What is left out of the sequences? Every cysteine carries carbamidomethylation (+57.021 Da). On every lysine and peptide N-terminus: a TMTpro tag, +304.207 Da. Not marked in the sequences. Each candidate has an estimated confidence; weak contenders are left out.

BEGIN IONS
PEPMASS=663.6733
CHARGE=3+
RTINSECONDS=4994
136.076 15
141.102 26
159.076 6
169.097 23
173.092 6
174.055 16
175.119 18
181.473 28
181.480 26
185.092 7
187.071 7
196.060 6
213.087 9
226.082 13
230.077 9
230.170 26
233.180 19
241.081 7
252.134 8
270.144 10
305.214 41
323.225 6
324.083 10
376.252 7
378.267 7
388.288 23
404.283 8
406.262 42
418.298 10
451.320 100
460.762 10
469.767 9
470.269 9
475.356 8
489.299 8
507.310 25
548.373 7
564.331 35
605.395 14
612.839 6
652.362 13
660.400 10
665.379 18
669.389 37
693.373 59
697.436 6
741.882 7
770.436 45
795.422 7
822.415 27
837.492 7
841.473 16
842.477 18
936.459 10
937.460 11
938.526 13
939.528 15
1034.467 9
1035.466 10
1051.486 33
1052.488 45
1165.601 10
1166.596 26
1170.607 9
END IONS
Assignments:
- 451.320: y1
- 693.373: b4
- 770.436: y3
- 406.262: b1
- 305.214: cleaved tag
- 669.389: y2
- 564.331: b3
- 1051.486: b7
- 822.415: b5
- 141.102: int. PA-CO
- 507.310: b2
- 169.097: int. PA
- 665.379: a4
- 841.473: y4
- 939.528: y5 isotope
- 652.362: y2-NH3
- 938.526: y5
- 937.460: b6 isotope
- 1035.466: b7-NH3 isotope
- 460.762: y5-H2O^2+
- 936.459: b6
- 270.144: int. PAT
- 230.077: int. ND
- 470.269: y5^2+ isotope
- 469.767: y5^2+
- 213.087: int. DP
- 1034.467: b7-NH3
- 489.299: b2-H2O
- 252.134: int. PAT-H2O
- 185.092: int. DP-CO
- 378.267: a1
- 187.071: int. GE
- 173.092: int. AT
- 159.076: int. TG
Match: TTGEENDPATW[Dioxidation]K - probable
Modified residues: dioxidation on W11; Share of listed intensity explained: 63%; Bonds covered: 11 of 11; Order not fixed by the main ion series: none

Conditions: The study covers Homo sapiens and Mus musculus. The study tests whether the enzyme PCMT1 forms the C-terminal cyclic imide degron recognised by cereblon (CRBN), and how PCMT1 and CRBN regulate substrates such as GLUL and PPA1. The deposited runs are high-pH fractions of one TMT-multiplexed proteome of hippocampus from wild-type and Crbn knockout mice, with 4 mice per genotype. Conditions of this sample: run type: fraction series; material: hippocampus; tmt channels: wild type and Crbn knockout mice (4 each); fraction: 14. The protease used was trypsin. Instrument: Orbitrap Eclipse, HCD.